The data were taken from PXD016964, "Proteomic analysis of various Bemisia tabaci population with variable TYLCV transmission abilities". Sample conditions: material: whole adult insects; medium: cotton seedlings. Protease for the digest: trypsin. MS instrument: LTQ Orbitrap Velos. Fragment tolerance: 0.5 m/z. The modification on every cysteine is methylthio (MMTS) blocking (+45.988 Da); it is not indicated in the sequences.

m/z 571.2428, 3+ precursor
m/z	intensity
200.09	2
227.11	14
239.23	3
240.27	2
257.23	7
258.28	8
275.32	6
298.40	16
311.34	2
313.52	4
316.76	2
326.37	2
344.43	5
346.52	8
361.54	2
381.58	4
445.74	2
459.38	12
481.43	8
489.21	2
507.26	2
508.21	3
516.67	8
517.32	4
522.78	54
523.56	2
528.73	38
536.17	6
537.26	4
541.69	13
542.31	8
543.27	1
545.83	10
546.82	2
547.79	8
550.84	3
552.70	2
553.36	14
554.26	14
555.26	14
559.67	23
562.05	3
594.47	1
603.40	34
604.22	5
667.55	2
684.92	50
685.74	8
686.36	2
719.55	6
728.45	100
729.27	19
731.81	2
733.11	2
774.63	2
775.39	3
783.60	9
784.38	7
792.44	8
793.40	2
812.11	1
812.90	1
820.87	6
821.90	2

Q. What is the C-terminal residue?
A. R, arginine.

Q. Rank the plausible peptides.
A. AGQSYDEAEERDEGR (0.99)

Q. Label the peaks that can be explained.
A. [(257.23, "b(3)"), (445.74, "y(7)++"), (481.43, "y(8)++"), (507.26, "b(5)"), (528.73, "y(13)+++"), (545.83, "y(9)++"), (603.40, "y(10)++"), (684.92, "y(11)++"), (728.45, "y(12)++"), (792.44, "y(13)++"), (820.87, "y(14)++")]

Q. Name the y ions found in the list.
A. y7, y8, y9, y10, y11, y12, y13 and y14.

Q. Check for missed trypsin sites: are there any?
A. Yes: after R11 (1 in all).

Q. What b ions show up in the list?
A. b3 and b5.

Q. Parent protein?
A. Cytosol aminopeptidase (BEMITA_LOCUS13471, A0A9P0AMW6), residues 102 to 116.